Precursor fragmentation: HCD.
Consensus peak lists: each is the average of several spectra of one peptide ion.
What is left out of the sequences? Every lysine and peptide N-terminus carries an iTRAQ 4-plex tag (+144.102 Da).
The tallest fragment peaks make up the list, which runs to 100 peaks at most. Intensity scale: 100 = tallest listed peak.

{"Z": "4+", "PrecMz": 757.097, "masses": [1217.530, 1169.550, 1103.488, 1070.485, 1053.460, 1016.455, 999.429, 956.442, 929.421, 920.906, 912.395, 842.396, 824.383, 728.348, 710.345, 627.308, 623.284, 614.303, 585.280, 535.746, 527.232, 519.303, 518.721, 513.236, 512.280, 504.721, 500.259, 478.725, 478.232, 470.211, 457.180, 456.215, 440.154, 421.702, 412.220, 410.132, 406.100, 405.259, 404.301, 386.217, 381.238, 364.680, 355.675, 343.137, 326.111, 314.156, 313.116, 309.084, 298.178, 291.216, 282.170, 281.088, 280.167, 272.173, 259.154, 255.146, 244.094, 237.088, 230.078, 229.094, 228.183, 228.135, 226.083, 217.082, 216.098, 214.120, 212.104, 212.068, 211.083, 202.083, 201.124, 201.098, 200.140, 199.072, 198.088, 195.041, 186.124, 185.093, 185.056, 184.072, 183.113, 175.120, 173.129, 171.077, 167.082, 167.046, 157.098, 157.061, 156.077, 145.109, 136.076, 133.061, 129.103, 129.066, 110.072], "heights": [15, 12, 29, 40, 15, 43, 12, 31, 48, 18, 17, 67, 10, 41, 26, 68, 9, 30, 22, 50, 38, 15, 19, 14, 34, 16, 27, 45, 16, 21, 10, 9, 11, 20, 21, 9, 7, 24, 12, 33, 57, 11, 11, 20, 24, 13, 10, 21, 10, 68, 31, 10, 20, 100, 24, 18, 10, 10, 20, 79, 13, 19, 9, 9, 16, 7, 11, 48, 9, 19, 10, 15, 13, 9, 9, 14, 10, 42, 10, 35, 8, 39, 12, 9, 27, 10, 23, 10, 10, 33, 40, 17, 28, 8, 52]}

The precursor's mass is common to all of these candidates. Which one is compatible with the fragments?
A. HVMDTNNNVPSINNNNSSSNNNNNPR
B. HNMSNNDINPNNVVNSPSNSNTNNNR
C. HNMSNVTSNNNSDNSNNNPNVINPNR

Choice A (HVMDTNNNVPSINNNNSSSNNNNNPR). Tally of matched b and y ions: 24 for A, 10 for B and 8 for C.

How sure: 99%
Fragment assignments: 110.072 immonium H, 145.109 cleaved tag, 157.098 int PS-CO, 167.082 int PS-H2O, 173.129 int SI-CO, 175.120 y1, 183.113 int SI-H2O, 184.072 int NS-H2O, 185.093 int PS, 186.124 int NV-CO, 198.088 int TN-H2O, 199.072 int DT-H2O, 200.140 int IN-CO, 201.098 int NN-CO, 201.124 int SI, 202.083 int NS, 212.104 int NP, 214.120 int NV, 216.098 int TN, 217.082 int DT, 228.135 int IN, 229.094 int NN, 255.146 y2-NH3, 272.173 y2, 280.167 int PSI-H2O, 282.170 b1, 298.178 int PSI, 314.156 b4^2+, 343.137 int NNN, 355.675 b5-H2O^2+, 364.680 b5^2+, 381.238 b2, 386.217 y3, 412.220 int PSIN, 421.702 b6^2+, 456.215 int INNN, 457.180 int NNNN, 470.211 b7-NH3^2+, 478.725 b7^2+, 500.259 y4, 512.280 b3, 527.232 b8-NH3^2+, 535.746 b8^2+, 585.280 b9^2+, 614.303 y5, 627.308 b4, 710.345 b5-H2O, 728.348 b5, 824.383 b6-H2O, 842.396 b6, 912.395 y8-NH3, 929.421 y8, 956.442 b7, 999.429 y9-NH3, 1016.455 y9, 1053.460 b8-NH3, 1070.485 b8, 1103.488 y10, 1169.550 b9, 1217.530 y11